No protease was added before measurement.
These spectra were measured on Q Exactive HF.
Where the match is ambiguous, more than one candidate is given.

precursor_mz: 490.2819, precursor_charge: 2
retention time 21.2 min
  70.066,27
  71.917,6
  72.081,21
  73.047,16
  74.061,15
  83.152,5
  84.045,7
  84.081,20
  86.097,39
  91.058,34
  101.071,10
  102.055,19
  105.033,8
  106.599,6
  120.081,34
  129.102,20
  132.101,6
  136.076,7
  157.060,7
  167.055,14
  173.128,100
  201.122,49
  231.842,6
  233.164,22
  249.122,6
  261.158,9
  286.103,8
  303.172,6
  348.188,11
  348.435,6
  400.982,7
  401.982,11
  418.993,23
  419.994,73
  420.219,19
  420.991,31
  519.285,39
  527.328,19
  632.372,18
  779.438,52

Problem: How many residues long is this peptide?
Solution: It has 9 residues.

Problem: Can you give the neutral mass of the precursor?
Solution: M = (m/z − 1.00728) × 2 = 978.549 Da.

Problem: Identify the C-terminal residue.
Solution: Arginine [R].

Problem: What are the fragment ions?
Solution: 72.081 = Imm-V, 74.061 = a1, 86.097 = Imm-L/I, 120.081 = Imm-F, 173.128 = a2, 201.122 = b2, 233.164 = int FI-28, 261.158 = int FI, 348.188 = b3, 420.219 = y4, 519.285 = y5, 632.372 = y6, 779.438 = y7

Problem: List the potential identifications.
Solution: TVFIVSTGR (confidence 99%)

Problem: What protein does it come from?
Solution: von Willebrand factor A domain-containing protein 1 (VWA1, Q6PCB0), residues 164 to 172.

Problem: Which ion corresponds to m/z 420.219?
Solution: The peak at m/z 420.219 is the ion y4, which here means the last 4 residues (STGR), charge 1+.

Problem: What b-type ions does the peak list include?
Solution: b2 and b3.